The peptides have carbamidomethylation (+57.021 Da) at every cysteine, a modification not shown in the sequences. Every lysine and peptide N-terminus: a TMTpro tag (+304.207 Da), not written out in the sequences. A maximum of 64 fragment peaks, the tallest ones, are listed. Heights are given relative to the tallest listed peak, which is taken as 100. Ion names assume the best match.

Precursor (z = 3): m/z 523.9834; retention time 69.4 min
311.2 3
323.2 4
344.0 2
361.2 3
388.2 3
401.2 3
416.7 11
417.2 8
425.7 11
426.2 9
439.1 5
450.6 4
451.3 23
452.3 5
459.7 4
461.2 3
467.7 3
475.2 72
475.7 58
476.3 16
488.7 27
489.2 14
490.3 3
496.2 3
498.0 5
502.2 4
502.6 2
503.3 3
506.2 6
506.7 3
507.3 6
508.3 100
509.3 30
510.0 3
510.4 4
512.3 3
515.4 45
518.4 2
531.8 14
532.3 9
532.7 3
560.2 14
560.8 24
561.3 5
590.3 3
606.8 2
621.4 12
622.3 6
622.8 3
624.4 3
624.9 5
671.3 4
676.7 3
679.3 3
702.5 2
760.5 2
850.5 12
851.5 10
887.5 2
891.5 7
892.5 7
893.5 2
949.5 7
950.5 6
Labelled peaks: 426.2 -> b5(2+); 451.3 -> y1; 452.3 -> y1 isotope; 475.2 -> b6(2+); 508.3 -> y2; 509.3 -> y2 isotope; 531.8 -> b7(2+); 560.8 -> b8(2+); 621.4 -> y3; 622.3 -> y3 isotope; 850.5 -> b5; 949.5 -> b6
Best hit: SEVTEVLGK [very high, 99%]
Mods: only the fixed ones; Chemical formula: C57[13C]14H122N12[15N]4O22; Explained intensity: 46%; Bond coverage: 4 of 8; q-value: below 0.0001; Protein: Uncharacterized protein (KY5_4970, A0A291QEJ6); Position in protein: 90-98; Measured neutral mass: 1568.928 Da; Stretches of unproven order: S1-E5

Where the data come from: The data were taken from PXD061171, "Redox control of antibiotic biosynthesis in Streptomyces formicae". The sample material stems from Streptomyces formicae. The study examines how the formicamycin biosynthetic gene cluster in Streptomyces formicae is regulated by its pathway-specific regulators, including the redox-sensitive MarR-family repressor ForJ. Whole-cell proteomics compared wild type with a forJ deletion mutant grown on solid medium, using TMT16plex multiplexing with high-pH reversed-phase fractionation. Sample conditions: material: whole-cell biomass; medium: SFM agar; time: 5 days growth. Enzyme: trypsin. Which instrument and fragmentation? Orbitrap Eclipse and CID. Fragment m/z values are accurate only to about 0.5.